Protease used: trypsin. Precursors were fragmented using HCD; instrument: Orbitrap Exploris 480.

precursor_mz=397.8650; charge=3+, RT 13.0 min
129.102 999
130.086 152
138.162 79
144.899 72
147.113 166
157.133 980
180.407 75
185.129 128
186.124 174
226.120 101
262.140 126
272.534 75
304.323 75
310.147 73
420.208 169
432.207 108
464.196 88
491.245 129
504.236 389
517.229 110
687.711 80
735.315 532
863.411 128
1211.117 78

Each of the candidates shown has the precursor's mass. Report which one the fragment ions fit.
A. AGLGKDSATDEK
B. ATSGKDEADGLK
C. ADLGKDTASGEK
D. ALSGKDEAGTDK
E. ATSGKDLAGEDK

Answer: D, ALSGKDEAGTDK. Series b and y, matched ions: 1 for A, 1 for B, 3 for C, 9 for D and 2 for E.

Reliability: confident
Fragment annotation:
y(1) +K 147.113
y(2) +D 262.140
y(4) +GT 420.208
y(5) +A 491.245
y(7) +DE 735.315
y(8) +K 863.411
y(8)^2 432.207
y(10)^2 +SG 504.236
b(2) +AL 185.129
y(1)-18 129.102
y(1)-17 130.086
a(2) 157.133
GK internal 186.124